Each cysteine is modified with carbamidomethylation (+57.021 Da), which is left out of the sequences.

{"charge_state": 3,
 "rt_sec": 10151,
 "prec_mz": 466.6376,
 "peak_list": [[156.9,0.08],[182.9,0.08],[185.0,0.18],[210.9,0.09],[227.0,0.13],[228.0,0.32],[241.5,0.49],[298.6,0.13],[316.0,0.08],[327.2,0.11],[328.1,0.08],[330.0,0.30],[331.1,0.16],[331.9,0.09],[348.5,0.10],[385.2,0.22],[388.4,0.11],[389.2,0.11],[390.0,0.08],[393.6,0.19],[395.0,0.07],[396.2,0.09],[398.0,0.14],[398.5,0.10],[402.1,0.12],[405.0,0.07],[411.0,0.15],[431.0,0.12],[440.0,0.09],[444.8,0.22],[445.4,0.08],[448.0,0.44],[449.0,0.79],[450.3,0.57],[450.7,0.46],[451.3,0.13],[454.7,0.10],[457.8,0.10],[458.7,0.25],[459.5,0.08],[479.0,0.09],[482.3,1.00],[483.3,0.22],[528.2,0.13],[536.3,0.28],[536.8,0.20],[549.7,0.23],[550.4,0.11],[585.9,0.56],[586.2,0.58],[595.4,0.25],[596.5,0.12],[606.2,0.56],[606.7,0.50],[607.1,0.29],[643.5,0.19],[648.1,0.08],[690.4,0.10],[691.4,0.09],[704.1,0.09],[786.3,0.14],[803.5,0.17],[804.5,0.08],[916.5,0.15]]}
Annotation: 385.2 y3; 482.3 y4; 241.5 y4++; 595.4 y5; 536.3 y9++; 586.2 y10++; 228.0 b2; 327.2 b3; 690.4 b6; 803.5 b7; 916.5 b8; 458.7 b8++; 483.3 y4 isotope; 596.5 y5 isotope
Proposed peptide: LNVIHLILPPLR - 0.99
PTMs: none; Molecular formula: C67H116N18O14; Calculated mass: 1396.8918 Da; Share of listed intensity explained: 32%; Bond coverage: 6 of 11; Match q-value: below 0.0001; Precursor neutral mass: 1396.891 Da; Stretches of unproven order: L1-N2, I4-L6, P10-R12

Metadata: Origin (species): Escherichia coli. Enzyme used for proteolysis: trypsin. The instrument was LTQ Orbitrap Elite. The fragment scans are low resolution (about ±0.5 m/z).